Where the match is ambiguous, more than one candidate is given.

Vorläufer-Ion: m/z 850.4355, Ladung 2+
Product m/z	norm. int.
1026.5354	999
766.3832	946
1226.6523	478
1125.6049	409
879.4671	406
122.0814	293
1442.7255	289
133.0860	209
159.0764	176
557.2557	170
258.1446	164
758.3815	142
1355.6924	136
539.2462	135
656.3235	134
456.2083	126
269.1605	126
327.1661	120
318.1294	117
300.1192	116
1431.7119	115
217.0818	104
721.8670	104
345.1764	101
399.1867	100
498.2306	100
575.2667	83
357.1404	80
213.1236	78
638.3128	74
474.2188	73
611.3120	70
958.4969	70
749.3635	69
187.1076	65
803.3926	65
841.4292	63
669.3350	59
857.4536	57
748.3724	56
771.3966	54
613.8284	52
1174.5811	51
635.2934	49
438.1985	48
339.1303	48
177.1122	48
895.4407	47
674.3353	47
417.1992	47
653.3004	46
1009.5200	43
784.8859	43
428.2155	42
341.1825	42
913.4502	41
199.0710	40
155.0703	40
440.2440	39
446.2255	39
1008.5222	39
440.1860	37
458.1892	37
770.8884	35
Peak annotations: y2 +HL 269.1605, y5 +RED 669.3350, y6 +P 766.3832, y7 +L 879.4671, y8 +F 1026.5354, y9 +V 1125.6049, y10 +T 1226.6523, y10²⁺ 613.8284, y11 +E 1355.6924, y12 +S 1442.7255, y12²⁺ 721.8670, y13²⁺ +V 771.3966, b2 +TG 159.0764, b3 +V 258.1446, b4 +S 345.1764, b5 +E 474.2188, b6 +T 575.2667, b7 +V 674.3353, b13 1431.7119, b14²⁺ +H 784.8859, y6-H2O 748.3724, y6-NH3 749.3635, y8-H2O 1008.5222, b4-H2O 327.1661, b5-H2O 456.2083, b6-H2O 557.2557, b7-H2O 656.3235, b8-H2O 803.3926, a5 446.2255, p-H2O²⁺ 841.4292, internal-VS 187.1076, internal-SE-H2O 199.0710, internal-SE 217.0818, internal-SET-H2O 300.1192, internal-SET 318.1294, internal-VSET 417.1992, internal-PRED 498.2306, internal-PREDH 635.2934, y8-H2O iso1 1009.5200
Peptide call: TGVSETVFLPREDHL (very strong)
PTMs: none; Formula: C75H118N20O25; Calculated mass: 1698.8577 Da; Precursor error: -0.7 ppm; Explained intensity: 77%; Cleavages seen: 11 of 14; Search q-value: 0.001; Species: Homo sapiens; Neutral mass: 1698.856 Da

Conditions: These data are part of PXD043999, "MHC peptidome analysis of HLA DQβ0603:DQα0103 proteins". The sample was prepared from Homo sapiens. Sample conditions: material: EBV-transformed B cell line, HLA-DQ peptidome. A protease was not used on the sample before the peptides were measured. Instrument and fragmentation method: Q Exactive, HCD.